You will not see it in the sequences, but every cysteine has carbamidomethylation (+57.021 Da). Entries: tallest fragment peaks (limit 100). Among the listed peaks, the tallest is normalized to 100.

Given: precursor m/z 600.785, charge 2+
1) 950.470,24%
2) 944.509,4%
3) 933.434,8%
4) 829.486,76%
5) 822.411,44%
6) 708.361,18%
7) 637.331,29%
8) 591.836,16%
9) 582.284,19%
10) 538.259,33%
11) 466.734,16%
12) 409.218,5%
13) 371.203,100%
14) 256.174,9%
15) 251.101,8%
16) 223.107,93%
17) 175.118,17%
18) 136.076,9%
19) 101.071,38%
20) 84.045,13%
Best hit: SYQNAVEYAR
Estimated confidence: 99%
Matched intensity: 61%
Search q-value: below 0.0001
Protein: 3-methylmercaptopropionyl-CoA dehydrogenase (PP_0370, Q88QW4)
Position in protein: 311-320
Precursor neutral mass: 1199.555 Da
Stretches of unproven order: S1-Y2, Y8-A9
Fragment assignments:
ion	m/z
y(1)+	175.118
y(3)+	409.218
y(4)+	538.259
y(5)+	637.331
y(6)+	708.361
y(7)+	822.411
y(8)+	950.470
b(2)+	251.101
y(8)-NH3+	933.434
y(8)-H2O++	466.734
a(2)+	223.107
E-H2O immonium	84.045
Q immonium	101.071
Y immonium	136.076

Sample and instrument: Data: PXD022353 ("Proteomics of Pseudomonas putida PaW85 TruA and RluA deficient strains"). Sample origin: Pseudomonas putida KT2440. Conditions of this sample: strain: PaW85 (KT2440 isogenic); material: whole cells; genotype: rluA deletion; medium: M9 glucose + casamino acids; time: mid-log phase. The proteins underwent trypsin digestion. Acquired on LTQ Orbitrap XL.